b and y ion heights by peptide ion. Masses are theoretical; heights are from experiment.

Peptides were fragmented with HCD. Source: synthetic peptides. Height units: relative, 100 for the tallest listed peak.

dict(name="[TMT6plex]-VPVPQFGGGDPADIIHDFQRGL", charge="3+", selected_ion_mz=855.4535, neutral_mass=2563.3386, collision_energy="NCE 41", mz_values=[329.24, 345.22, 426.29, 436.72, 473.28, 525.36, 620.35, 691.36, 735.38, 750.47, 872.44, 897.54, 985.52, 1011.58, 1098.61, 1183.63, 1213.63, 1284.67, 1381.72, 1466.75, 1667.81], intensity_values=[72, 5, 19, 14, 4, 100, 47, 3, 29, 23, 46, 4, 23, 2, 15, 9, 8, 4, 21, 3, 3], ann=["b1", "y3", "b2", "y7++", "y4", "b3", "y5", "y12++", "y6", "b5", "y7", "b6", "y8", "b8", "y9", "b10", "y10", "y11", "y12", "b13", "y16"])

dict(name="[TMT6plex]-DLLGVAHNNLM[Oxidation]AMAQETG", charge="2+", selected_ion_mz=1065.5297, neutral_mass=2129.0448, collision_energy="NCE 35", mz_values=[177.09, 345.20, 458.28, 571.37, 582.32, 628.39, 638.86, 712.38, 727.46, 747.90, 798.49, 813.42, 848.94, 912.97, 935.55, 977.49, 1049.59, 1163.64, 1276.72, 1423.76], intensity_values=[7, 34, 21, 25, 100, 35, 78, 99, 54, 75, 71, 21, 23, 6, 21, 4, 12, 15, 11, 4], ann=["y2", "b1", "b2", "b3", "b9++", "b4", "b10++", "b11++", "b5", "b12++", "b6", "b13++", "b14++", "b15++", "b7", "b16++", "b8", "b9", "b10", "b11"])

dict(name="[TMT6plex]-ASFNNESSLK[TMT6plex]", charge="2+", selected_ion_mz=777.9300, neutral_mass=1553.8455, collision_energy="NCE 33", mz_values=[301.21, 376.28, 388.24, 489.36, 535.31, 576.39, 649.35, 663.42, 763.39, 792.47, 892.44, 906.51, 979.47, 1020.55, 1066.50, 1167.62, 1179.58, 1254.65], intensity_values=[83, 100, 53, 30, 27, 32, 26, 56, 27, 20, 33, 19, 16, 22, 19, 16, 19, 32], ann=["b1", "y1", "b2", "y2", "b3", "y3", "b4", "y4", "b5", "y5", "b6", "y6", "b7", "y7", "b8", "y8", "b9", "y9"])

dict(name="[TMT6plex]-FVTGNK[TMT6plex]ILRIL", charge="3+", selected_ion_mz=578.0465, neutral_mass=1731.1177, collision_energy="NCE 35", mz_values=[377.24, 553.34, 609.88, 628.92, 666.43, 678.45], intensity_values=[33, 100, 100, 33, 67, 33], ann=["b1", "b6++", "b7++", "y9++", "b8++", "y10++"])

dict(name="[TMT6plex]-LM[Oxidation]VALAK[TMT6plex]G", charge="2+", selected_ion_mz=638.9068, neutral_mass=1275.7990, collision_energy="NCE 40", mz_values=[343.25, 433.30, 490.29, 504.33, 589.36, 601.39, 617.42, 660.40, 688.46, 773.48, 787.52, 844.52, 934.56], intensity_values=[100, 51, 25, 64, 10, 4, 47, 12, 52, 8, 24, 10, 3], ann=["b1", "y2", "b2", "y3", "b3", "b7++", "y4", "b4", "y5", "b5", "y6", "b6", "y7"])

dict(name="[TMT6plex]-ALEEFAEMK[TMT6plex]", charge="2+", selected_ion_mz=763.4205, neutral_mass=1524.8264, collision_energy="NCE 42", mz_values=[301.21, 376.28, 414.29, 507.32, 543.33, 636.36, 672.38, 707.40, 819.45, 854.46, 890.48, 983.51, 1019.52, 1112.55, 1150.57, 1225.63], intensity_values=[100, 57, 45, 44, 56, 22, 63, 22, 32, 13, 23, 9, 20, 4, 3, 4], ann=["b1", "y1", "b2", "y2", "b3", "y3", "b4", "y4", "b5", "y5", "b6", "y6", "b7", "y7", "b8", "y8"])

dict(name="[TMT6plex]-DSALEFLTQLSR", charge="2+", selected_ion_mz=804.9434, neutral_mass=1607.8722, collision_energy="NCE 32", mz_values=[175.12, 345.20, 432.23, 503.27, 616.35, 745.39, 864.49, 892.46, 1005.55, 1106.59, 1264.69], intensity_values=[67, 100, 33, 67, 33, 100, 67, 67, 33, 33, 33], ann=["y1", "b1", "b2", "b3", "b4", "b5", "y7", "b6", "b7", "b8", "y11"])

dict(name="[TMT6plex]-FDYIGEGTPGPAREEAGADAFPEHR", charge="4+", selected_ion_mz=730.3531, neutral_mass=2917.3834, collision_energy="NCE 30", mz_values=[175.12, 269.64, 312.18, 343.17, 378.69, 436.21, 441.22, 492.27, 538.27, 602.96, 636.64, 655.33, 685.34, 756.38, 768.41, 825.43, 826.89, 855.40, 871.41, 903.93, 924.95, 942.44, 954.48, 960.47, 982.96, 988.98, 999.46, 1011.50, 1024.50, 1047.49, 1070.50, 1076.00, 1082.01, 1112.55, 1117.53, 1191.07], intensity_values=[6, 13, 9, 4, 2, 2, 2, 7, 42, 21, 1, 21, 10, 11, 29, 18, 7, 10, 5, 100, 2, 1, 16, 3, 10, 4, 2, 18, 3, 2, 2, 8, 14, 18, 15, 4], ann=["y1", "y4++", "y2", "y5++", "y6++", "y7++", "y3", "b2", "y4", "y17+++", "y18+++", "b3", "y5", "y6", "b4", "b5", "y15++", "y16++", "y7", "y17++", "b15++", "y8", "b6", "b16++", "y19++", "b17++", "y9", "b7", "b18++", "y20++", "y10", "y21++", "b19++", "b8", "b20++", "b21++"])

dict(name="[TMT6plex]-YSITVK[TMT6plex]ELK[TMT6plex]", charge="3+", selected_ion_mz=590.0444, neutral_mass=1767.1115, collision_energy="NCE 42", mz_values=[376.28, 393.23, 480.27, 488.33, 489.36, 537.87, 575.87, 588.39, 593.35, 618.40, 640.39, 644.93, 688.45, 694.40, 696.93, 793.47, 975.66, 1074.73, 1175.78], intensity_values=[100, 80, 70, 20, 60, 20, 17, 34, 36, 46, 27, 15, 41, 42, 12, 20, 14, 5, 9], ann=["y1", "b1", "b2", "y4++", "y2", "y5++", "b6++", "y6++", "b3", "y3", "b7++", "y7++", "y8++", "b4", "b8++", "b5", "y4", "y5", "y6"])

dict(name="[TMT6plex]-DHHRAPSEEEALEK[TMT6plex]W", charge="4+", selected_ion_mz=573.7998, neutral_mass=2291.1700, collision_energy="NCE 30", mz_values=[205.10, 345.20, 346.20, 387.20, 388.21, 402.74, 423.73, 430.21, 473.23, 482.26, 496.91, 515.77, 562.36, 580.29, 644.82, 691.40, 696.70, 709.34, 744.86, 801.40, 804.48, 865.92, 875.52], intensity_values=[14, 10, 2, 2, 2, 2, 2, 10, 28, 2, 23, 1, 45, 14, 29, 41, 65, 81, 100, 17, 10, 4, 2], ann=["y1", "b1", "y3++", "b8+++", "b4++", "y4++", "b5++", "b9+++", "b10+++", "b2", "b11+++", "b7++", "y2", "b8++", "b9++", "y3", "b14+++", "b10++", "b11++", "b12++", "y4", "b13++", "y5"])